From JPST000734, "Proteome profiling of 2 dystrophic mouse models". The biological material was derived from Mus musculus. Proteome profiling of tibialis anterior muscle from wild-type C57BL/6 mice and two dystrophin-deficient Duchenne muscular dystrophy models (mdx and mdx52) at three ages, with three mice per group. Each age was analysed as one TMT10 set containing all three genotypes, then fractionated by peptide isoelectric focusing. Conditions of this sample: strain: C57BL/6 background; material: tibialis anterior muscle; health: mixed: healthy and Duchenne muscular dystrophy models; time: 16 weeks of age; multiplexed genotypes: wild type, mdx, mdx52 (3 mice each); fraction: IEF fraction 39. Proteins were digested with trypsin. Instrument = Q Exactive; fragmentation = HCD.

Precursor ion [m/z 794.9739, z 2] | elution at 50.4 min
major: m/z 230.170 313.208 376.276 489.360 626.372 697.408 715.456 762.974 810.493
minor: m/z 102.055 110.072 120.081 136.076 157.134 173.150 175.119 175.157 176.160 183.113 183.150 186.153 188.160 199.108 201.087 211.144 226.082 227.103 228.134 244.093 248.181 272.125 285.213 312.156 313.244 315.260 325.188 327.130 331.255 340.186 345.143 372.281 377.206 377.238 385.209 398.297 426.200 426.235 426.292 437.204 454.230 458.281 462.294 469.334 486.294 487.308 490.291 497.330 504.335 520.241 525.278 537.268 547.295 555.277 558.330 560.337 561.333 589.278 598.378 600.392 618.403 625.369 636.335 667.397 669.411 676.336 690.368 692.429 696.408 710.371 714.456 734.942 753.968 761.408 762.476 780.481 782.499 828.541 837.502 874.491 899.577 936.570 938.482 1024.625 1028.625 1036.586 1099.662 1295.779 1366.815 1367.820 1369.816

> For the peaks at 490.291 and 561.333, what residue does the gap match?
Peak-to-peak difference 71.042; matches alanine (A), residue mass 71.037.

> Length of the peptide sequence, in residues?
Residues: 10.

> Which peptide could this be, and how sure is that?
(tmt)-M(ox)IAEAIPELK(tmt)
Chance of being right: 99%

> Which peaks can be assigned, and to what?
immonium E: 102.055
intact tag: 230.170
internal-AEA: 272.125
internal-IPE: 340.186
y1: 376.276
b1: 377.206
internal-IAEA: 385.209
b2-CH4SO: 426.292
a2: 462.294
y2: 489.360
b2: 490.291
b3-CH4SO: 497.330
b3: 561.333
y3-H2O: 600.392
y3: 618.403
b4-CH4SO: 626.372
b4: 690.368
b5-CH4SO: 697.408
y4: 715.456
b5: 761.408
precursor-CH4SO^2+: 762.974
b6-CH4SO: 810.493
y5: 828.541
b6: 874.491
y6: 899.577
y7: 1028.625
b8-CH4SO: 1036.586
y8: 1099.662